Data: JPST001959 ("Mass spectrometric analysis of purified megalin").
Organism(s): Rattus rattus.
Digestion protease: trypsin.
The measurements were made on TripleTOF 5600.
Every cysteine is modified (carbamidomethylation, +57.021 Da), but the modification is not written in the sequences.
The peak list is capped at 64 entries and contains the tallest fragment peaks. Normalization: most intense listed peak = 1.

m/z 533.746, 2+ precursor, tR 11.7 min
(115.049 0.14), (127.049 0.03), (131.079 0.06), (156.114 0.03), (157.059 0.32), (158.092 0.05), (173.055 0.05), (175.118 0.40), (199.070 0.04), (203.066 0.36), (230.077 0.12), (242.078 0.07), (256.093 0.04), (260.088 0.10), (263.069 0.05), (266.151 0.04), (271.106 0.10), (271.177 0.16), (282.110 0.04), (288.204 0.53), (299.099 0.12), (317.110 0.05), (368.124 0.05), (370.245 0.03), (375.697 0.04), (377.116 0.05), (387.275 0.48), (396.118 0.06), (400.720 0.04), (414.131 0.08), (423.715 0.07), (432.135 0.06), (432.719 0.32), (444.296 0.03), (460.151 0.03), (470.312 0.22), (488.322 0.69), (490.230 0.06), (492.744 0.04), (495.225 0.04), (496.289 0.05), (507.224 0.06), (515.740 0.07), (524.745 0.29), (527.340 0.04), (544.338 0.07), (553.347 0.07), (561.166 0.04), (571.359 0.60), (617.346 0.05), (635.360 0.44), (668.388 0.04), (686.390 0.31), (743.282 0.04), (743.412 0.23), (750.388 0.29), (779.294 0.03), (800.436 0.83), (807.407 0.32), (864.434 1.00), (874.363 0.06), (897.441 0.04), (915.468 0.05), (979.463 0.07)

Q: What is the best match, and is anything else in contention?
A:
- SDGGDM[Oxidation]TVIR, 99%

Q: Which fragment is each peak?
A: 158.092 -> y1-NH3; 173.055 -> internal DG; 175.118 -> y1; 203.066 -> b2; 230.077 -> internal DGG; 242.078 -> b3-H2O; 260.088 -> b3; 263.069 -> internal DM[Oxidation]; 271.177 -> y2-NH3; 288.204 -> y2; 299.099 -> b4-H2O; 317.110 -> b4; 370.245 -> y3-NH3; 375.697 -> y6^2+; 377.116 -> internal GGDM[Oxidation]; 387.275 -> y3; 400.720 -> y8-CH4SO^2+; 414.131 -> b5-H2O; 423.715 -> y8-H2O^2+; 432.135 -> b5; 432.719 -> y8^2+; 470.312 -> y4-H2O; 488.322 -> y4; 490.230 -> y9^2+; 524.745 -> p-H2O^2+; 561.166 -> b6-H2O; 571.359 -> y5-CH4SO; 617.346 -> y5-H2O; 635.360 -> y5; 686.390 -> y6-CH4SO; 743.412 -> y7-CH4SO; 750.388 -> y6; 779.294 -> b8; 800.436 -> y8-CH4SO; 807.407 -> y7; 864.434 -> y8; 874.363 -> b9-H2O; 979.463 -> y9

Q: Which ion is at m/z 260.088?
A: You are looking at b3 at m/z 260.088, which corresponds to the first 3 residues (SDG), charge 1+.